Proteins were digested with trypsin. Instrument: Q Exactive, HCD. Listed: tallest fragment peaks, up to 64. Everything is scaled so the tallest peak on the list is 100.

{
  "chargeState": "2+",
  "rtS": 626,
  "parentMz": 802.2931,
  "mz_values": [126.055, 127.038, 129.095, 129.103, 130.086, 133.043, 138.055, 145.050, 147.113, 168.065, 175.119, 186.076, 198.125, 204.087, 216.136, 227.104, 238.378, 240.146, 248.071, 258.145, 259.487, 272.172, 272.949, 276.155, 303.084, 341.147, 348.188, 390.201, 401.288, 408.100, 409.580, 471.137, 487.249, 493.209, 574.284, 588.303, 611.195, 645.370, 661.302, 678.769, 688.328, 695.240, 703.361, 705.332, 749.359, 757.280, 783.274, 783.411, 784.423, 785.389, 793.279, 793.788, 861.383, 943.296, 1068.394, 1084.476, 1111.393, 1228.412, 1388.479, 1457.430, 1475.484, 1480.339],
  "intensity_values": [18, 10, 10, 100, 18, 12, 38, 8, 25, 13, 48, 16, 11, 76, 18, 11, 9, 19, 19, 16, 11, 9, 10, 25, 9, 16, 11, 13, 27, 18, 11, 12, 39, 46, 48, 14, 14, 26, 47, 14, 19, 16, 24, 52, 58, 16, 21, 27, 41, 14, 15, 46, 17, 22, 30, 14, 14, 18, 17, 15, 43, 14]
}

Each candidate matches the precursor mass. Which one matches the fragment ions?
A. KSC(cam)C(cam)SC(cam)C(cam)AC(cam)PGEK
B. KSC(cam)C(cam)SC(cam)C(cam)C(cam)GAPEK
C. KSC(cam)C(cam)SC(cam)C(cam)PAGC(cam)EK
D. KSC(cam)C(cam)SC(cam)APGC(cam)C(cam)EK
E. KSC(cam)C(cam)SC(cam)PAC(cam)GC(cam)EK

It's C: KSC(cam)C(cam)SC(cam)C(cam)PAGC(cam)EK.

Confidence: secure
Fragment assignments: 129.103 = y1-H2O, 130.086 = y1-NH3, 133.043 = imm C(cam), 147.113 = y1, 198.125 = b2-H2O, 216.136 = b2, 258.145 = y2-H2O, 276.155 = y2, 408.100 = SC(cam)C(cam) internal, 493.209 = y4, 661.302 = y6, 783.274 = b6, 793.279 = precursor-H2O(2+), 793.788 = precursor-NH3(2+), 943.296 = b7, 1068.394 = y9, 1111.393 = b9, 1228.412 = y10, 1388.479 = y11, 1475.484 = y12